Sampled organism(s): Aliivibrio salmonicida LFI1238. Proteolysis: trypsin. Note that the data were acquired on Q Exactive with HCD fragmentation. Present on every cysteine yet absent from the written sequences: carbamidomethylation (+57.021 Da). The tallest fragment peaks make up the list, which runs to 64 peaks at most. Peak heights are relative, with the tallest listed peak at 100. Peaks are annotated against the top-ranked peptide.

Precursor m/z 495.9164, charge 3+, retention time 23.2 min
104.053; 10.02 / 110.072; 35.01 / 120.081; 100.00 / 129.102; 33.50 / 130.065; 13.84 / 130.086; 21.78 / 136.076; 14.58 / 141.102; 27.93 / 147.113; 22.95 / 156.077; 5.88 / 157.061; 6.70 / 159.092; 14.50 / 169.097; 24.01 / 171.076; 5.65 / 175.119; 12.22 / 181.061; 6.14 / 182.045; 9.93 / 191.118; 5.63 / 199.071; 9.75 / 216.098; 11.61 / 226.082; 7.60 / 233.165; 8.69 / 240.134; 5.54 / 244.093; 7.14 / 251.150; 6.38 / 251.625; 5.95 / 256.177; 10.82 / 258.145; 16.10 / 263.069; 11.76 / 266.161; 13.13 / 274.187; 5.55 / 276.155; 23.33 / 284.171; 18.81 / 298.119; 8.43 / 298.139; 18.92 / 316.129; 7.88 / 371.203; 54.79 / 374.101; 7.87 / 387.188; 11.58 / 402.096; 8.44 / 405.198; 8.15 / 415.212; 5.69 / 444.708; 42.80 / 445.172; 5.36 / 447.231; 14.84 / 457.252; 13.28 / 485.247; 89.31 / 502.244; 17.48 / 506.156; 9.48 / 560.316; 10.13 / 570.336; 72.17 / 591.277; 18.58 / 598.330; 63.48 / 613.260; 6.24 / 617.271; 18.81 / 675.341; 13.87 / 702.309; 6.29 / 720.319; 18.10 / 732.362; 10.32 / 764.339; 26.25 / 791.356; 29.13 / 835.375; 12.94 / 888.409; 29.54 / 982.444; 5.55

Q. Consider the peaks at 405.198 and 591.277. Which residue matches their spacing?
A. The residue mass of tryptophan (W) is 186.079, which matches the gap of 186.079.

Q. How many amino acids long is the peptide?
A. Number of residues: 13.

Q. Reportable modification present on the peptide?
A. Yes. Present: deamidation on N3.

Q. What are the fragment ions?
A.
120.08: b2-NH3++
129.10: y1-H2O
130.09: y1-NH3
141.10: internal PA-CO
147.11: y1
159.09: imm(W)
169.10: internal PA
256.18: b2
258.15: y2-H2O
276.16: y2
298.12: internal EW-H2O
298.14: internal PAE
316.13: internal EW
371.20: b3
387.19: y3-H2O
405.20: y3
444.71: y7++
445.17: internal EWE
457.25: a5
485.25: b5
570.34: a6
591.28: y4
598.33: b6
613.26: internal PAEWE
702.31: y5-H2O
720.32: y5
791.36: y6
888.41: y7

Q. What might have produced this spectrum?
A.
  RVN[Deamidated]GGLPAEWEEK: 0.98

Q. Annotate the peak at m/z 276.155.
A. That's y2 at m/z 276.155, in other words the last 2 residues (EK), charge 1+.

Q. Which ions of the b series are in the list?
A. b2, b3, b5 and b6.